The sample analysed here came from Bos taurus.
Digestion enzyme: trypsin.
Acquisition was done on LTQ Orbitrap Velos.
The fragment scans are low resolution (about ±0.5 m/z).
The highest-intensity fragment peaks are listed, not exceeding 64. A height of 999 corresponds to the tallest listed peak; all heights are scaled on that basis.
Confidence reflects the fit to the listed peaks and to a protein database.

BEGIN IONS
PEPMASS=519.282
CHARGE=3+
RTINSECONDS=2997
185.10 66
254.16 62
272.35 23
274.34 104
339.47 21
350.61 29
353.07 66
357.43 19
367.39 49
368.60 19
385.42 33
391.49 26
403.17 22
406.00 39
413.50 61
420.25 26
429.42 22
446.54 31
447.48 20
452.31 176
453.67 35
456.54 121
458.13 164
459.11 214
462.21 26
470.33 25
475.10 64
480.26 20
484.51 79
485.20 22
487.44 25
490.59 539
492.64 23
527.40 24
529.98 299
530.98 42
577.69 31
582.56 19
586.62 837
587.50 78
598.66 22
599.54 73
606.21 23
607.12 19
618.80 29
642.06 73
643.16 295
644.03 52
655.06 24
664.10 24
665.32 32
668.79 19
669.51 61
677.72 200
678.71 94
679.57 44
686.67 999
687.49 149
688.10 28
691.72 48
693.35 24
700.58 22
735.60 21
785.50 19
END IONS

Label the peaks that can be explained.
185.10 (b(2)), 274.34 (y(2)), 403.17 (y(3)), 452.31 (y(11)-H2O(3+) or y(11)-NH3(3+)), 456.54 (y(7)(2+)), 458.13 (y(11)(3+)), 490.59 (y(12)(3+)), 529.98 (y(8)(2+)), 586.62 (y(9)(2+)), 643.16 (y(10)(2+)), 677.72 (y(11)-H2O(2+) or y(11)-NH3(2+)), 686.67 (y(11)(2+))

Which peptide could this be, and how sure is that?
SPSLIFTNRHEVR
Conf.: 99%

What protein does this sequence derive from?
Low-density lipoprotein receptor-related protein 8 (LRP8, F6PYA5), residues 415 to 427.

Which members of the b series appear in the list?
b2.

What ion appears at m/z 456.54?
m/z 456.54 represents y(7)(2+), namely the last 7 residues (TNRHEVR), charge 2+.

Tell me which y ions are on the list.
y2, y3, y7, y8, y9, y10, y11 and y12.